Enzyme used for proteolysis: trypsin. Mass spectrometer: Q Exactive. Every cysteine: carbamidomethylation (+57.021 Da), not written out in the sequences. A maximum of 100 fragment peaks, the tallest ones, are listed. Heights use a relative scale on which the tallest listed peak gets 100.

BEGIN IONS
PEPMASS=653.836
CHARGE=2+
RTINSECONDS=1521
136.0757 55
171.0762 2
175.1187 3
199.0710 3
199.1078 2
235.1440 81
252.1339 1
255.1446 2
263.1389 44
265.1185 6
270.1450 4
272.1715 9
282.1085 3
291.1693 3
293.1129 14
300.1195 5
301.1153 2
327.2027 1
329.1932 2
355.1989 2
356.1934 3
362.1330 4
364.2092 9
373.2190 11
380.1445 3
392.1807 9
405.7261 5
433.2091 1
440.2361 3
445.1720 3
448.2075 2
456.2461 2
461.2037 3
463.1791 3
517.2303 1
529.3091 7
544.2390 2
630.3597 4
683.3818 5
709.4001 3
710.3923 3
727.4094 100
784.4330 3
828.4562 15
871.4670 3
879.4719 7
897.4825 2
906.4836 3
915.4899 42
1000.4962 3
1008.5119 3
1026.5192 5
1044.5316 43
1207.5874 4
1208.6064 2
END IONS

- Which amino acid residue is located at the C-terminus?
  Residue: arginine (R).

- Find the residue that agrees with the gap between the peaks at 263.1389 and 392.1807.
  Gap: 129.0418 | Match: glutamate (E) | Residue mass: 129.0426

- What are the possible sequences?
  VYESTPTGVTPR
Posterior probability: 0.99

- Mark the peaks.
    175.12 y1 +R
  272.17 y2 +P
  373.22 y3 +T
  529.31 y5 +GV
  630.36 y6 +T
  727.41 y7 +P
  364.21 y7 2+
  828.46 y8 +T
  915.49 y9 +S
  1044.53 y10 +E
  1207.59 y11 +Y
  263.14 b2 +VY
  392.18 b3 +E
  255.14 y2-NH3
  356.19 y3-NH3
  709.40 y7-H2O
  355.20 y7-H2O 2+
  405.73 y8-H2O 2+
  897.48 y9-H2O
  1026.52 y10-H2O
  461.20 b4-H2O
  235.14 a2
  199.11 internal TP
  265.12 internal YE-CO
  293.11 internal YE
  362.13 internal YES-H2O
  380.14 internal YES
  456.25 internal PTGVT
  136.08 immonium Y

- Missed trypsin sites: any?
  Zero.